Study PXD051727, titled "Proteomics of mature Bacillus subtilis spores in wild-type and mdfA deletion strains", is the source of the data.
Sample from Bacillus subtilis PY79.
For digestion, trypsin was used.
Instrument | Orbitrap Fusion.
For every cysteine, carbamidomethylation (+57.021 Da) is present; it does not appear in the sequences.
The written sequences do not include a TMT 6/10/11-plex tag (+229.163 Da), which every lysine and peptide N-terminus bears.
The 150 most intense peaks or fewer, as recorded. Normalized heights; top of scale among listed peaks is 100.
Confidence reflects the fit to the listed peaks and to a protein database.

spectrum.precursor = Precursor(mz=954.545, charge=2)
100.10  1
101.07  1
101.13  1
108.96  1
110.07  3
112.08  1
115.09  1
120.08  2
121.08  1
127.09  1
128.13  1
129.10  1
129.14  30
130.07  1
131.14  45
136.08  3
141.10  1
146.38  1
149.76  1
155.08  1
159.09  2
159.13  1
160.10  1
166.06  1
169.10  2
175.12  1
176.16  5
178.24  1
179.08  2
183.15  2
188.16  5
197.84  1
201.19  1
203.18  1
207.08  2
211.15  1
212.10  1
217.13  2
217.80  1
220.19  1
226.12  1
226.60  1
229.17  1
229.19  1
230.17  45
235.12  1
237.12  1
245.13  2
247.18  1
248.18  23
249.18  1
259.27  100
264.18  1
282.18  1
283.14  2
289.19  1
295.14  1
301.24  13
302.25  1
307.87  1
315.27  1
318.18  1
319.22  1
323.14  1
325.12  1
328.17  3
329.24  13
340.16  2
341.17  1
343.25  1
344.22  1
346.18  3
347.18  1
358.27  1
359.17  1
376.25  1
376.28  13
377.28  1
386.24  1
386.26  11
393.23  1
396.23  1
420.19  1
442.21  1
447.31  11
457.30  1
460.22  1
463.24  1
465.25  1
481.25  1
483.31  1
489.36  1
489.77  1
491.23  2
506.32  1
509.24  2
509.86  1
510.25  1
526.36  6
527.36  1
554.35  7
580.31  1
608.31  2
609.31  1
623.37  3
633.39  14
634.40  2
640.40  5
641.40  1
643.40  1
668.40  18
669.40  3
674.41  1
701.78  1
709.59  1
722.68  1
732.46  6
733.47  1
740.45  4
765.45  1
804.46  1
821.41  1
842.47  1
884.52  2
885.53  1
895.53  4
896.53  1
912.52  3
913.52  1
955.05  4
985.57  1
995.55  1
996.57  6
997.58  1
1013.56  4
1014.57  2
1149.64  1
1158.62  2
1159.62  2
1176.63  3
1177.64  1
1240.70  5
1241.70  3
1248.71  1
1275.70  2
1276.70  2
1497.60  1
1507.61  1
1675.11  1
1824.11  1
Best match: VGPANPFTYVWAK
ID confidence: 99%
Alternatives: none found
Calculated monoisotopic mass: 1907.0711 Da
Intensity explained: 60%
Backbone bonds with an ion: 12 of 12
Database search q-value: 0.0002
From protein: Uncharacterized protein YlbL (ylbL, O34470)
Position in protein: 61-73
Protein's organism: Bacillus subtilis
Measured neutral mass: 1907.075 Da
Peaks accounted for: 120.08 immonium F; 121.08 immonium F 13C; 128.13 reporter ion; 129.14 reporter ion; 131.14 reporter ion; 136.08 immonium Y; 159.09 immonium W; 160.10 immonium W 13C; 226.12 int GPA; 230.17 cleaved tag; 283.14 int PAN; 301.24 a(1); 302.25 a(1) 13C; 328.17 int PFT-18; 329.24 b(1); 340.16 int GPAN; 341.17 int GPAN 13C; 346.18 int PFT; 347.18 int PFT 13C; 358.27 a(2); 359.17 int NPF; 376.28 y(1); 377.28 y(1) 13C; 386.26 b(2); 447.31 y(2); 460.22 int NPFT; 483.31 b(3); 509.24 int PFTY; 510.25 int PFTY 13C; 526.36 a(4); 527.36 a(4) 13C; 554.35 b(4); 608.31 int PFTYV; 609.31 int PFTYV 13C; 633.39 y(3); 634.40 y(3) 13C; 640.40 a(5); 641.40 a(5) 13C; 668.40 b(5); 669.40 b(5) 13C; 732.46 y(4); 733.47 y(4) 13C; 765.45 b(6); 884.52 a(7); 885.53 a(7) 13C; 895.53 y(5); 896.53 y(5) 13C; 912.52 b(7); 913.52 b(7) 13C; 985.57 a(8); 995.55 b(8)-18; 996.57 y(6); 997.58 y(6) 13C; 1013.56 b(8); 1014.57 b(8) 13C; 1158.62 b(9)-18; 1159.62 b(9)-18 13C; 1176.63 b(9); 1177.64 b(9) 13C; 1240.70 y(8); 1241.70 y(8) 13C; 1275.70 b(10); 1276.70 b(10) 13C